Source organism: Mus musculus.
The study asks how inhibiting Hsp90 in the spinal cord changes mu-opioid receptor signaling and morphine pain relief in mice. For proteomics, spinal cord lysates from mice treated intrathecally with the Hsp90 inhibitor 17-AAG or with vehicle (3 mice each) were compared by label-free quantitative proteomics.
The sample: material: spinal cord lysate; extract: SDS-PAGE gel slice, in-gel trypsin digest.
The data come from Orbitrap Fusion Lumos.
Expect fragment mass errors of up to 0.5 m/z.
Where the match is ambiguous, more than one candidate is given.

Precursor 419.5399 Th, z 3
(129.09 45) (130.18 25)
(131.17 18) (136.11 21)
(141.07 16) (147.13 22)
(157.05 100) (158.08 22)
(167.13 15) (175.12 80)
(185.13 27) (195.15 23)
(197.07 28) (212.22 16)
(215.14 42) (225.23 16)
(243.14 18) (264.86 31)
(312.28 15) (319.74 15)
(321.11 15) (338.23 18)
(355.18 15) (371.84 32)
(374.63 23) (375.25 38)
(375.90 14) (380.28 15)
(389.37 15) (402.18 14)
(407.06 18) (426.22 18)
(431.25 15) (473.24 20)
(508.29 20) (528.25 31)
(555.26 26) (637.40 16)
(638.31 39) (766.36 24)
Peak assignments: y1 +R 175.12 | y2 +H 312.28 | y3 +N 426.22 | y4 +E 555.26 | b2 +AL 185.13 | b8^2+ 473.24 | b2-18 167.13 | a2 or y1-18 157.05
Peptide: ALELQM[Oxidation]ENHR (confidence 95%)
Modified residues: oxidation on M6
Formula: C51H85N17O18S
Theoretical neutral mass: 1255.5979 Da
Precursor error: -0.0 ppm